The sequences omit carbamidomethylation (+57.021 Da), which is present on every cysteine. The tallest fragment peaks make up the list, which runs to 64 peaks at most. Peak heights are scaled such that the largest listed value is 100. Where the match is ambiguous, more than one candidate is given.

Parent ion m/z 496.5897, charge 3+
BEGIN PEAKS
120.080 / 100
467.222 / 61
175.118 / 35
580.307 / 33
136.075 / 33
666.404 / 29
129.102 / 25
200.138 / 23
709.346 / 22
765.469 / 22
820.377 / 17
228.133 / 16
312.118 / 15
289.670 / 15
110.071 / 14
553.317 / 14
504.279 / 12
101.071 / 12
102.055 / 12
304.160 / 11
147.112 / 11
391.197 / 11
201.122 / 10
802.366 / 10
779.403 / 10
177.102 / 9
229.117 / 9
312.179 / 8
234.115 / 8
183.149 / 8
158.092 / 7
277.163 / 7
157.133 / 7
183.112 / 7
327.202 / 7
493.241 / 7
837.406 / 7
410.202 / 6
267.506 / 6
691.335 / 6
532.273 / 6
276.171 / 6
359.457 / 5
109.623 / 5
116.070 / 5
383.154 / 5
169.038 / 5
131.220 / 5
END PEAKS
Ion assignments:
- y1 +R, 175.118
- y2 +E, 304.160
- y3 +Y, 467.222
- y3(2+), 234.115
- y4 +I, 580.307
- y5 +E, 709.346
- y6 +Q, 837.406
- b2 +FK, 276.171
- b3 +D, 391.197
- b4 +I, 504.279
- b6 +FQ, 779.403
- y1-NH3, 158.092
- y5-H2O, 691.335
- y6-NH3, 820.377
- y6-H2O(2+), 410.202
- int. DI-CO, 201.122
- int. DI, 229.117
- Q immonium, 101.071
- E immonium, 102.055
- F immonium, 120.080
- Y immonium, 136.075
Best hit: FKDIFQEIYER
Posterior probability: 99%
Modifications: none
Calculated monoisotopic mass: 1486.7456 Da
Matched intensity: 59%
Backbone bonds with an ion: 9 of 10
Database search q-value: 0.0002

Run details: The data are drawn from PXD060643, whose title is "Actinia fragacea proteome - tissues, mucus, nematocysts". The sample was sourced from Actinia fragacea. Conditions of this sample: extract: SDT buffer protein extract, trypsin digest. Digestion: trypsin. What were the spectra measured on? Q Exactive HF.